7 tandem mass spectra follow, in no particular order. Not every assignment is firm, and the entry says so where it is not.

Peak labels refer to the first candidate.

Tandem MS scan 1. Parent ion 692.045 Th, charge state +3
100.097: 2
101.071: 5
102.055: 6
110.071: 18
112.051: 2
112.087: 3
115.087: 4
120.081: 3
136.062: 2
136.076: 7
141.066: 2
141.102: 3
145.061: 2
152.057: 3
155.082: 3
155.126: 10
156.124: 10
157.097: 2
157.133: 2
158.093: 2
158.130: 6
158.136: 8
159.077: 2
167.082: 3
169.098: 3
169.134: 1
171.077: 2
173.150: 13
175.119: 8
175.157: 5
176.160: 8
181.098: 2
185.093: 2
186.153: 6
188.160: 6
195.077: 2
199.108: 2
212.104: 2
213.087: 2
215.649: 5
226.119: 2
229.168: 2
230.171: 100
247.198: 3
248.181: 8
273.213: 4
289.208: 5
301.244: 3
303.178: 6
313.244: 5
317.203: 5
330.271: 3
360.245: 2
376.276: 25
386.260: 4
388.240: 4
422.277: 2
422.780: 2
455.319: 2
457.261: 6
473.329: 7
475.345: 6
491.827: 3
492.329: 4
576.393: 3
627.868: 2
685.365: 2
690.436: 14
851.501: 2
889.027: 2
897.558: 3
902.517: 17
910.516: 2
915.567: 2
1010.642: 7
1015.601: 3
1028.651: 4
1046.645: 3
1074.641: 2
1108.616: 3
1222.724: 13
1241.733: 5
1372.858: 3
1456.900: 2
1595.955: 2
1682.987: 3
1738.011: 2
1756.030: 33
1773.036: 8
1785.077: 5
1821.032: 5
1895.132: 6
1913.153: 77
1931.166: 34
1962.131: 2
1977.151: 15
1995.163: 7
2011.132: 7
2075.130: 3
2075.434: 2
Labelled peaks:
376.276 → y1 +K(tmt)
475.345 → y2 +V
576.393 → y3 +T
690.436 → y4 +N
902.517 → y6 +PD
1015.601 → y7 +L
1372.858 → y8 +K(tmt)
317.203 → b1 +(tmt)-S
388.240 → b2 +A
457.261 → b3-H3PO4
1074.641 → b6-H3PO4
1108.616 → b6-CH4SO
289.208 → a1
360.245 → a2
230.171 → intact tag
Ranking:
1. (tmt)-SAS(ph)M(ox)K(tmt)LPDNTVK(tmt) (prob. 0.90)
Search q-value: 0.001; Species: Homo sapiens; Observed mass: 2073.113 Da

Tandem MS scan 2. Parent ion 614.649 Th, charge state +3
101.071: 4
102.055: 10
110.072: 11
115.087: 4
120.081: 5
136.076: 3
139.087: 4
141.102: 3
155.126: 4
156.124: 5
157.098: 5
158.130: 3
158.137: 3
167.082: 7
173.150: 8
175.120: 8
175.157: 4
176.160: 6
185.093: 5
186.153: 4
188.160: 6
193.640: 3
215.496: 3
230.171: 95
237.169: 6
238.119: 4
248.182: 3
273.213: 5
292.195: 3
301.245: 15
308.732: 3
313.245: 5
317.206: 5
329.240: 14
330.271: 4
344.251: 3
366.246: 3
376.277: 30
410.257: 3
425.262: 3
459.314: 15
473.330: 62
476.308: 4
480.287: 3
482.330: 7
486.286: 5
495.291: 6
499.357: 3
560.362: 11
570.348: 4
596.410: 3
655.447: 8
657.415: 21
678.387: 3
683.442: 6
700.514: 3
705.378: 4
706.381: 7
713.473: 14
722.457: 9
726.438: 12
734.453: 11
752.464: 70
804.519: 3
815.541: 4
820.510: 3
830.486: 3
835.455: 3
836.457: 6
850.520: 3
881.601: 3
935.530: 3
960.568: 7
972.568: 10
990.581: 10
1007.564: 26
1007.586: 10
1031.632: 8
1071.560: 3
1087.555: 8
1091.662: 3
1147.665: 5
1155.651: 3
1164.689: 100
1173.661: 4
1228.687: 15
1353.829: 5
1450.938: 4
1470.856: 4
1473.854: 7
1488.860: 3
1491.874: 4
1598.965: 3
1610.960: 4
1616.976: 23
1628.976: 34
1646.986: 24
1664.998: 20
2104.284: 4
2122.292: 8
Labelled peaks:
376.277 → y1 +K(tmt)
473.330 → y2 +P
237.169 → y2²⁺
560.362 → y3 +S
657.415 → y4 +P
193.640 → b1²⁺ +(tmt)-R
499.357 → b2 +L
596.410 → b3 +P
683.442 → b4 +S
726.438 → y5-H3PO4
482.330 → b2-NH3
752.464 → b5-H3PO4
425.262 → b6-H3PO4²⁺
1087.555 → b8-H3PO4
655.447 → a4
230.171 → intact tag
Ranking:
1. (tmt)-RLPSS(ph)PAS(ph)PSPK(tmt) (prob. 0.98)
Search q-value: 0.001; Species: Homo sapiens; Observed mass: 1840.925 Da

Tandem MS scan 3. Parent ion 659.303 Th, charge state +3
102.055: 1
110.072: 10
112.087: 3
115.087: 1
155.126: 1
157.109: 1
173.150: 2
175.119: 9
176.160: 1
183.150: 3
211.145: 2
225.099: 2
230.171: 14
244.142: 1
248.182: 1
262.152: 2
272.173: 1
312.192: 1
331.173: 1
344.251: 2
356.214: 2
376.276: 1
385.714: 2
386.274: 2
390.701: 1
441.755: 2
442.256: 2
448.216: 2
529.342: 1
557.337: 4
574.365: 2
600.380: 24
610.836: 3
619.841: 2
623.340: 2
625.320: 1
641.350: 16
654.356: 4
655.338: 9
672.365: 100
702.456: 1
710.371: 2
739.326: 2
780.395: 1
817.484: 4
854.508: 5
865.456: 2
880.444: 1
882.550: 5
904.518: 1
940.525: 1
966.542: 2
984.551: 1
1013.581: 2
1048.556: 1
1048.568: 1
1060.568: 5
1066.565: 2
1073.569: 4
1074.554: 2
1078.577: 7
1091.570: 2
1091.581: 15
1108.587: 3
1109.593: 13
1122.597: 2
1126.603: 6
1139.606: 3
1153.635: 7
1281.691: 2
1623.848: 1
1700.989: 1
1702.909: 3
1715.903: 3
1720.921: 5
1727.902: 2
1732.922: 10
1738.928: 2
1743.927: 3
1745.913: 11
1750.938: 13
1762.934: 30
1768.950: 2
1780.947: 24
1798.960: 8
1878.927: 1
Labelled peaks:
175.119 → y1 +R
262.152 → y2 +S
739.326 → y6
386.274 → b1 +(tmt)-R
557.337 → b3 +GN
672.365 → b4 +D
441.755 → b6²⁺ +PL
157.109 → y1-H2O
244.142 → y2-H2O
331.173 → y3-H3PO4
641.350 → y6-H3PO4
654.356 → b4-H2O
655.338 → b4-NH3
1139.606 → b9-H3PO4
529.342 → a3
312.192 → int PLT
112.087 → imm. R-NH3
230.171 → intact tag
Ranking:
1. (tmt)-RGNDPLTSS(ph)PGRS(ph)SR (prob. 0.60)
2. (tmt)-RGNDPLTSS(ph)PGRSS(ph)R (prob. 0.20)
3. (tmt)-RGNDPLT(ph)SSPGRS(ph)SR (prob. 0.05)
4. (tmt)-RGNDPLTS(ph)SPGRS(ph)SR (prob. 0.05)
Species: Homo sapiens; Observed mass: 1974.887 Da

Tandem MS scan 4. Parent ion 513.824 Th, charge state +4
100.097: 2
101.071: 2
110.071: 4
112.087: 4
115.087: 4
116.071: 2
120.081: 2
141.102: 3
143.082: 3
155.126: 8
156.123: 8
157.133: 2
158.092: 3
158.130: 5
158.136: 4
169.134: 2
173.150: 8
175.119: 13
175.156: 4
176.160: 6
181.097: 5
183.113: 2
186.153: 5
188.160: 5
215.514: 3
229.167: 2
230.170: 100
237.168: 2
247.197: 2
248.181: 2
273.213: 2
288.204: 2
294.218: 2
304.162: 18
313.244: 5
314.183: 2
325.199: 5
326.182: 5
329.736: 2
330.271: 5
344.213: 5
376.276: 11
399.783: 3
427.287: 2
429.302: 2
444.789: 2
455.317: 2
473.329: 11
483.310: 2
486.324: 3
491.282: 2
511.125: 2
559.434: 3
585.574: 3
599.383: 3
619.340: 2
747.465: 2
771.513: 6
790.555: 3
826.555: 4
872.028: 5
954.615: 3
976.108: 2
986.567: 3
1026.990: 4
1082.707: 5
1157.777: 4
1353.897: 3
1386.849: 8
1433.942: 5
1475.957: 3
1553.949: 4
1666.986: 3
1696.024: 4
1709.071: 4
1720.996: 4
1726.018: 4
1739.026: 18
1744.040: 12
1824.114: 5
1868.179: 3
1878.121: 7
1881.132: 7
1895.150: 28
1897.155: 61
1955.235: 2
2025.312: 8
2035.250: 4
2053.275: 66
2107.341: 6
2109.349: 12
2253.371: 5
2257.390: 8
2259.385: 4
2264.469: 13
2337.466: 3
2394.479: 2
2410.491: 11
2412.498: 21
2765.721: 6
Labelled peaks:
376.276 → y1 +K(tmt)
790.555 → y3 +GK(tmt)
1433.942 → y7
1709.071 → y9 +FQ
344.213 → b1 +(tmt)-N
491.282 → b2 +F
619.340 → b3 +Q
101.071 → imm. Q
120.081 → imm. F
230.170 → intact tag
Ranking:
1. (tmt)-NFQANTK(tmt)GK(tmt)K(tmt) (prob. 0.90)
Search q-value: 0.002; Species: Homo sapiens; Observed mass: 2051.267 Da

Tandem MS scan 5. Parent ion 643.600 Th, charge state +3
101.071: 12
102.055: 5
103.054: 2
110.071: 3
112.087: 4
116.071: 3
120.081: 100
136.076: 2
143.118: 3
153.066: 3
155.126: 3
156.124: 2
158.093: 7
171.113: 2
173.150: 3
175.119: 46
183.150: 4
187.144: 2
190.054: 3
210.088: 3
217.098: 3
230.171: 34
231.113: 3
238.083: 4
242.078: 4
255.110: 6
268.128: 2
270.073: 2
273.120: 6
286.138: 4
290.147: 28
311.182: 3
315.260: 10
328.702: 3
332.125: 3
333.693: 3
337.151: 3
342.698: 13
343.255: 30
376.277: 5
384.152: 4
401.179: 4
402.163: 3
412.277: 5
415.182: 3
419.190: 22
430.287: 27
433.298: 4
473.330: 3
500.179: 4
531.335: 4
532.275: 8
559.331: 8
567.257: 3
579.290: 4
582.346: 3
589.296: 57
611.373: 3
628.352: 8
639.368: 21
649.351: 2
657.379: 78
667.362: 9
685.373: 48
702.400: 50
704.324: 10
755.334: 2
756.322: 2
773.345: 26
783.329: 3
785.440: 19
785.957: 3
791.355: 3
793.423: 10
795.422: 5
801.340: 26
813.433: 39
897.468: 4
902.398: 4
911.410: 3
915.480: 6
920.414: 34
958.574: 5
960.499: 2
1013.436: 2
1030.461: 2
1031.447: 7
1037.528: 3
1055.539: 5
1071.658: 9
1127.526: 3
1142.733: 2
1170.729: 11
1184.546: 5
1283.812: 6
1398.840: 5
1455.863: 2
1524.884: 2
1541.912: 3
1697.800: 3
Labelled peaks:
175.119 → y1 +R
290.147 → y2 +D
419.190 → y3 +E
532.275 → y4 +L
589.296 → y5 +G
704.324 → y6 +D
343.255 → b1 +(tmt)-I
430.287 → b2 +S
559.331 → b3 +E
911.410 → b6 +S(ph)GQ
158.093 → y1-NH3
273.120 → y2-NH3
401.179 → y3-H2O
402.163 → y3-NH3
773.345 → y7-H3PO4
920.414 → y8-H3PO4
412.277 → b2-H2O
628.352 → b4-H3PO4
685.373 → b5-H3PO4
813.433 → b6-H3PO4
960.499 → b7-H3PO4
315.260 → a1
531.335 → a3
143.118 → int GL-CO
171.113 → int GL
415.182 → int DGLE
101.071 → imm. Q
102.055 → imm. E
112.087 → imm. R-NH3
120.081 → imm. F
230.171 → intact tag
Ranking:
1. (tmt)-ISES(ph)GQFS(ph)DGLEDR (prob. 0.99)
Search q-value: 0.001; Species: Homo sapiens; Observed mass: 1927.778 Da

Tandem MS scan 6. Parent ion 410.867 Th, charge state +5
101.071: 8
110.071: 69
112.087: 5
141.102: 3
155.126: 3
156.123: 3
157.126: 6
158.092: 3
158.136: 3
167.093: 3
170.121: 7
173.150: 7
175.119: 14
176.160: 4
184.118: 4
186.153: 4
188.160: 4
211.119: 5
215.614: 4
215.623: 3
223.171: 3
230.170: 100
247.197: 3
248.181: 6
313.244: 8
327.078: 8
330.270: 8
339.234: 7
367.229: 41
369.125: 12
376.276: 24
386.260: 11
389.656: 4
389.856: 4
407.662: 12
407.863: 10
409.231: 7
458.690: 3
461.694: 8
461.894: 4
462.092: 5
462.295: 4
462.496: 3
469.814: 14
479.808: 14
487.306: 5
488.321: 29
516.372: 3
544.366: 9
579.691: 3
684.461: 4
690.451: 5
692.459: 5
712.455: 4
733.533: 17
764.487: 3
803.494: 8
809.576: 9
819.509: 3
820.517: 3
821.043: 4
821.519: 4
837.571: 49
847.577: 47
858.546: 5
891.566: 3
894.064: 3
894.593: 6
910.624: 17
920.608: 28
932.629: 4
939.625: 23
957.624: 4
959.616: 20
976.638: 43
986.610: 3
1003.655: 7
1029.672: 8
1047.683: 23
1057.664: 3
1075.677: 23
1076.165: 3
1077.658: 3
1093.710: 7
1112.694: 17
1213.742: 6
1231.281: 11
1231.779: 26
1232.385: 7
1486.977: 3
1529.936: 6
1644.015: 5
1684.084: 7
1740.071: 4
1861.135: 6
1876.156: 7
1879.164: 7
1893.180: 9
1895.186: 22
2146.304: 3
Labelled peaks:
376.276 → y1 +K(tmt)
733.533 → y2 +K(tmt)
847.577 → y3 +N
488.321 → y4²⁺ +Q
1112.694 → y5 +H
1213.742 → y6 +T
1684.084 → y8 +IK(tmt)
367.229 → b1 +(tmt)-H
184.118 → b1²⁺
837.571 → b3 +IK(tmt)
469.814 → b4²⁺ +T
1075.677 → b5 +H
957.624 → y4-H2O
479.808 → y4-NH3²⁺
920.608 → b4-H2O
1057.664 → b5-H2O
339.234 → a1
809.576 → a3
1047.683 → a5
101.071 → imm. Q
110.071 → imm. H
230.170 → intact tag
Ranking:
1. (tmt)-HIK(tmt)THQNK(tmt)K(tmt) (prob. 0.99)
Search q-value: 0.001; Observed mass: 2049.299 Da

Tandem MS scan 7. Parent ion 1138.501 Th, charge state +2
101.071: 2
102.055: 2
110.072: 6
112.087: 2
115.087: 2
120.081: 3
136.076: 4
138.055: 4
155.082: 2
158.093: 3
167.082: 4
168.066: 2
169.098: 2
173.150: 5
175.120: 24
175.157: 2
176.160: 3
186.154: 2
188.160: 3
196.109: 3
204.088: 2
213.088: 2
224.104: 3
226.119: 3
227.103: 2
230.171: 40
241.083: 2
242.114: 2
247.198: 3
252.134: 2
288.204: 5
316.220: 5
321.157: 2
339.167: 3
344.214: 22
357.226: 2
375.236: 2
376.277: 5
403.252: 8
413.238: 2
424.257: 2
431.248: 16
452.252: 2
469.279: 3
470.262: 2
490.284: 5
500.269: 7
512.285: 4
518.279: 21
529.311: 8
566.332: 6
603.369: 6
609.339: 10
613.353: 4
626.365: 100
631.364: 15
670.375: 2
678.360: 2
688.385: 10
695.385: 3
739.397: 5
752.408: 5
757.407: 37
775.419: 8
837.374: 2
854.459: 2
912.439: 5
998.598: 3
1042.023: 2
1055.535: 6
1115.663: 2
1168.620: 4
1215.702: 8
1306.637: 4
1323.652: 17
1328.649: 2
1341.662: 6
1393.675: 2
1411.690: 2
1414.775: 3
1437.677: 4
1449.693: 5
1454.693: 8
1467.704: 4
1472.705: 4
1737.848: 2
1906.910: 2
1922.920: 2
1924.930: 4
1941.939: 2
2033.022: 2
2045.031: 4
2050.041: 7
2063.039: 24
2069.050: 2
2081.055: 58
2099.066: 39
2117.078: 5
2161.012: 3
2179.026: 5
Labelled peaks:
175.120 → y1 +R
288.204 → y2 +I
375.236 → y3 +S
529.311 → y5 +PG
626.365 → y6 +P
344.214 → b1 +(tmt)-N
431.248 → b2 +S
518.279 → b3 +S
631.364 → b4 +L
688.385 → b5 +G
158.093 → y1-NH3
357.226 → y3-H2O
512.285 → y5-NH3
609.339 → y6-NH3
695.385 → y7-H3PO4
752.408 → y8-H3PO4
912.439 → y9-H3PO4
1323.652 → y13-H3PO4
413.238 → b2-H2O
500.269 → b3-H2O
613.353 → b4-H2O
670.375 → b5-H2O
757.407 → b6-H3PO4
837.374 → b6-H2O
854.459 → b7-H3PO4
1055.535 → b9-H3PO4
1168.620 → b10-H3PO4
1328.649 → b11-H3PO4
316.220 → a1
403.252 → a2
490.284 → a3
603.369 → a4
155.082 → int PG
224.104 → int PGS-H2O
242.114 → int PGS
252.134 → int PPG
339.167 → int PPGS
452.252 → int PPGSI
112.087 → imm. R-NH3
230.171 → intact tag
Ranking:
1. (tmt)-NSSLGS(ph)PSNLC(cam)GS(ph)PPGSIR (prob. 0.98)
Species: Homo sapiens; Observed mass: 2274.987 Da

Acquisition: Source species: Homo sapiens. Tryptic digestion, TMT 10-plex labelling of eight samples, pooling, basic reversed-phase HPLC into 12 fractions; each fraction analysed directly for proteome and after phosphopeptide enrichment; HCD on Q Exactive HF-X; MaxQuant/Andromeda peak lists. Digested with trypsin. Spectra from Q Exactive HF-X. The software merged each recognised isotope cluster into one peak at charge 1.